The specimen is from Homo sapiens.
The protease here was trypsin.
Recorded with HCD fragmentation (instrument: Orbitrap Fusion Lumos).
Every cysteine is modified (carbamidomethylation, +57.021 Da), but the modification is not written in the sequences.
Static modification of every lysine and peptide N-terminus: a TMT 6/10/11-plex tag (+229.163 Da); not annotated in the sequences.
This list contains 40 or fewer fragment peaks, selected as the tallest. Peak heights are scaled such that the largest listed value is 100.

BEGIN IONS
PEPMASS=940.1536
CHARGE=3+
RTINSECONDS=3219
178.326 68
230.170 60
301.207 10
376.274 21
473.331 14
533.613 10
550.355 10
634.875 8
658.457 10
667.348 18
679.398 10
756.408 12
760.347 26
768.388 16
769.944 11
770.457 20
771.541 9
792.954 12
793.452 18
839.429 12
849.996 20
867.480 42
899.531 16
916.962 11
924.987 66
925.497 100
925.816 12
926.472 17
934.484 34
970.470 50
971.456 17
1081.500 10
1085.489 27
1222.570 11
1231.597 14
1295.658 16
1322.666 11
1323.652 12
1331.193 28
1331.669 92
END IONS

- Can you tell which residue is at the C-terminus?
  Lysine (K)

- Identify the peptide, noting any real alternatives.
  1) AKLAEQAERYDDMATCMK | 99%

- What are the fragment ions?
  intact tag 230.170, b1 301.207, y1 376.274, b6++ 550.355, b2 658.457, y3 667.348, y10++ 760.347, y4 768.388, b3 771.541, y5 839.429, b11++ 867.480, b12++ 924.987, precursor-NH3+++ 934.484, y6 970.470, y7 1085.489

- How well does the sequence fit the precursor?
  Theoretical m/z = 940.1550, thus error = -1.5 ppm.